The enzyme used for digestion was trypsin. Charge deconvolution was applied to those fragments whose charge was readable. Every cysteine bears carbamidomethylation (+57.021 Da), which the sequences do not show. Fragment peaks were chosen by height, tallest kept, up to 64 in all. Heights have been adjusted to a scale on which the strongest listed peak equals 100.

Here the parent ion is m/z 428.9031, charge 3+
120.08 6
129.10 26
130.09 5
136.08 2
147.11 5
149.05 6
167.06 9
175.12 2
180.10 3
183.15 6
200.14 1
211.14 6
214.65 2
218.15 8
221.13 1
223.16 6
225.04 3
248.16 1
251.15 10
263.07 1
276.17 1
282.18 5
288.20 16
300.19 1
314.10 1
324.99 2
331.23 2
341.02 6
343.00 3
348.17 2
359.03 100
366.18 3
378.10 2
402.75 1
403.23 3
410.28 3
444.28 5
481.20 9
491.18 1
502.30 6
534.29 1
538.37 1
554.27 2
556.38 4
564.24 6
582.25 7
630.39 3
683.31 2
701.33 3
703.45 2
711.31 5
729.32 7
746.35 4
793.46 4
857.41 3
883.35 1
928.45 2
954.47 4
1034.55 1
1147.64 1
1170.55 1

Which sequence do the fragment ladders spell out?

The precursor sits at m/z 428.9031 with charge 3+, so the neutral mass is 1283.687 Da.

y ladder, starting at 19.018 for water plus a proton, read from the C-terminus:
y1 147.11: +128.09 = K
y2 218.15: +71.04 = A
y3 331.23: +113.08 = L/I
y5 556.38: +225.15 = a gap consistent with K + P
y6 703.45: +147.07 = F
y? 1034.55: +331.10 = a gap (residues unknown)
y? 1147.64: +113.09 = L/I
Interval from the last y ion to the full peptide (MH+): 137.05 = H

b series, read from the N-terminus, beginning at a proton (1.007):
b2 251.15: +250.14 = a gap consistent with H + L/I
b3 366.18: +115.03 = D
b4 481.20: +115.02 = D
b5 582.25: +101.05 = T
b6 729.32: +147.07 = F
b7 857.41: +128.09 = K
b8 954.47: +97.06 = P
Gap between the last b ion and the whole peptide (MH+, less water): 312.21 = tentatively R + R

HLDDTFKPLAK, calculated mass 1283.687 Da, is the peptide that was matched. Note that the steps do not separate L from I.

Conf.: 0.99
Annotation: 129.10 -> y1-H2O | 251.15 -> b2 | 481.20 -> b4 | 218.15 -> y2 | 582.25 -> b5 | 729.32 -> b6 | 223.16 -> a2 | 120.08 -> imm(F) | 564.24 -> b5-H2O | 282.18 -> internal PLA | 130.09 -> y1-NH3 | 147.11 -> y1 | 711.31 -> b6-H2O | 556.38 -> y5 | 954.47 -> b8 | 701.33 -> a6 | 366.18 -> b3 | 857.41 -> b7 | 410.28 -> y4-H2O | 331.23 -> y3 | 214.65 -> y4²⁺ | 348.17 -> b3-H2O | 703.45 -> y6 | 402.75 -> y7²⁺ | 1147.64 -> y10 | 1034.55 -> y9 | 534.29 -> b9²⁺ | 200.14 -> y2-H2O